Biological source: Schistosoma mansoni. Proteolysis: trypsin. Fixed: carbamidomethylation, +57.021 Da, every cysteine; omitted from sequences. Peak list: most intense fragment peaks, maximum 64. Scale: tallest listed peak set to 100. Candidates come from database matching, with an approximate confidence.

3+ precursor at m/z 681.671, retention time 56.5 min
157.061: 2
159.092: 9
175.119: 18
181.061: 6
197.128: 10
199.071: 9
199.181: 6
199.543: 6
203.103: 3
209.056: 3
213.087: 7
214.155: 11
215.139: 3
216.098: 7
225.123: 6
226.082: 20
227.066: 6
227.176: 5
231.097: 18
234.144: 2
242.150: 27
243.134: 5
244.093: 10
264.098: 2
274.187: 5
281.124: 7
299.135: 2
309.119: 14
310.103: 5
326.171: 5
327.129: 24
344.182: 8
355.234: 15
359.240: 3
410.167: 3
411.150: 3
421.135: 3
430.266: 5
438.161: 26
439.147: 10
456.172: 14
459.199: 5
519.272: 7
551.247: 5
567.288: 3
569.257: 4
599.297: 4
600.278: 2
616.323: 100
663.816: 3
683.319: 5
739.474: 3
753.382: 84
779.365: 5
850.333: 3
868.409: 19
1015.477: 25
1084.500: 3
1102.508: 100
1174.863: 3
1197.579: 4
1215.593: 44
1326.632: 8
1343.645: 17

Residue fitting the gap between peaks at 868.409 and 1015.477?
Observed difference: 147.068. Matching residue: phenylalanine (F). Residue mass: 147.068.

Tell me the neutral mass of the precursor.
2041.991 Da, where the mass equals 3 times (m/z − 1.00728).

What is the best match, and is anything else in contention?
ENTELLQISFDHPCAIR
ID confidence: firm

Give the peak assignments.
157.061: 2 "unassigned"
159.092: 9 "unassigned"
175.119: 18 "y1"
181.061: 6 "unassigned"
197.128: 10 "unassigned"
199.071: 9 "unassigned"
199.181: 6 "internal LL-CO"
199.543: 6 "unassigned"
203.103: 3 "internal TE-CO"
209.056: 3 "unassigned"
213.087: 7 "internal TE-H2O"
214.155: 11 "internal LQ-CO"
215.139: 3 "internal EL-CO"
216.098: 7 "a2"
225.123: 6 "internal EL-H2O"
226.082: 20 "b2-H2O"
227.066: 6 "b2-NH3"
227.176: 5 "internal LL"
231.097: 18 "internal TE"
234.144: 2 "unassigned"
242.150: 27 "internal LQ"
243.134: 5 "internal EL"
244.093: 10 "b2"
264.098: 2 "unassigned"
274.187: 5 "unassigned"
281.124: 7 "unassigned"
299.135: 2 "unassigned"
309.119: 14 "unassigned"
310.103: 5 "unassigned"
326.171: 5 "internal TEL-H2O"
327.129: 24 "b3-H2O"
344.182: 8 "internal TEL"
355.234: 15 "internal LLQ"
359.240: 3 "y3"
410.167: 3 "unassigned"
411.150: 3 "unassigned"
421.135: 3 "unassigned"
430.266: 5 "unassigned"
438.161: 26 "unassigned"
439.147: 10 "unassigned"
456.172: 14 "b4-H2O"
459.199: 5 "unassigned"
519.272: 7 "y4"
551.247: 5 "unassigned"
567.288: 3 "unassigned"
569.257: 4 "b5-H2O"
599.297: 4 "y5-NH3"
600.278: 2 "unassigned"
616.323: 100 "y5"
663.816: 3 "y11-NH3++"
683.319: 5 "b6-NH3"
739.474: 3 "unassigned"
753.382: 84 "y6"
779.365: 5 "unassigned"
850.333: 3 "unassigned"
868.409: 19 "y7"
1015.477: 25 "y8"
1084.500: 3 "y9-H2O"
1102.508: 100 "y9"
1174.863: 3 "unassigned"
1197.579: 4 "y10-H2O"
1215.593: 44 "y10"
1326.632: 8 "y11-NH3"
1343.645: 17 "y11"

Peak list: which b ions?
b2.